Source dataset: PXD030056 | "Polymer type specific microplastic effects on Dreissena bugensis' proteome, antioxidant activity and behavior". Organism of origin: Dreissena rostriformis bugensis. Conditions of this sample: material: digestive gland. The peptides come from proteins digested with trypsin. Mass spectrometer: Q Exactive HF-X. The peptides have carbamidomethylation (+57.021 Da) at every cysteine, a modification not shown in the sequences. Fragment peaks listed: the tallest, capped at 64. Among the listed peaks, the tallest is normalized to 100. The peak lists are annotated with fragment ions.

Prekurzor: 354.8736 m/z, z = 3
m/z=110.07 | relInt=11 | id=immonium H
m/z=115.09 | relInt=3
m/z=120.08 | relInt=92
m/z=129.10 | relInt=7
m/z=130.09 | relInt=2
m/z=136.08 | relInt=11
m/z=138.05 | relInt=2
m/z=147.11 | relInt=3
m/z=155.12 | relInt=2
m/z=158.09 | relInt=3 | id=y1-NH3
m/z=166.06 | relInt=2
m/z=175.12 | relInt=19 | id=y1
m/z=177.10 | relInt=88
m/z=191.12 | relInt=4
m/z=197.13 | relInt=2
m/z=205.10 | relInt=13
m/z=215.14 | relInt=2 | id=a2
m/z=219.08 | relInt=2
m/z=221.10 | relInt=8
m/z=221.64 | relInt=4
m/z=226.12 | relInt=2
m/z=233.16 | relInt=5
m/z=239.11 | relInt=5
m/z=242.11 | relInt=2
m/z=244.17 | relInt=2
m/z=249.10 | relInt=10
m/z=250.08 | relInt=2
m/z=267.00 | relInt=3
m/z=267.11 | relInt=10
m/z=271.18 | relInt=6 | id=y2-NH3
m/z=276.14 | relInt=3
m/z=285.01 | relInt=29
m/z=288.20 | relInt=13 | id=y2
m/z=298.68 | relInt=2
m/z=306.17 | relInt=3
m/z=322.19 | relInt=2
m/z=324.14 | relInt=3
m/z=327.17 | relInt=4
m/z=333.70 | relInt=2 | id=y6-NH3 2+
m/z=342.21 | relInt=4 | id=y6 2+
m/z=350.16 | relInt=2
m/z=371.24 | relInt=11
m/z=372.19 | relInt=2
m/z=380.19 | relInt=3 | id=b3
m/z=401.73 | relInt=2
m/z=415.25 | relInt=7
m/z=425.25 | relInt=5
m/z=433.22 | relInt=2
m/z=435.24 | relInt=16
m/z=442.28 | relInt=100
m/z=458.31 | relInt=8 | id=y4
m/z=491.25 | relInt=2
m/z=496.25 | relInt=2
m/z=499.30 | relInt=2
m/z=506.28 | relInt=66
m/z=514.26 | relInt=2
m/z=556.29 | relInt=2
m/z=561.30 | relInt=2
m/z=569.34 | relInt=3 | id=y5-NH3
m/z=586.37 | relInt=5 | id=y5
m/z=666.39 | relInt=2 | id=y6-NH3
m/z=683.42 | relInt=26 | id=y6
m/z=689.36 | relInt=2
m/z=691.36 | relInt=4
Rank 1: LEHPQGLLR, probability 99%
Mods: none; Share of listed intensity explained: 16%; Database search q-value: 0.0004; Source protein: Uncharacterized protein (DPMN_123942, A0A9D4JS11); Location: 1511-1519; Measured neutral mass: 1061.599 Da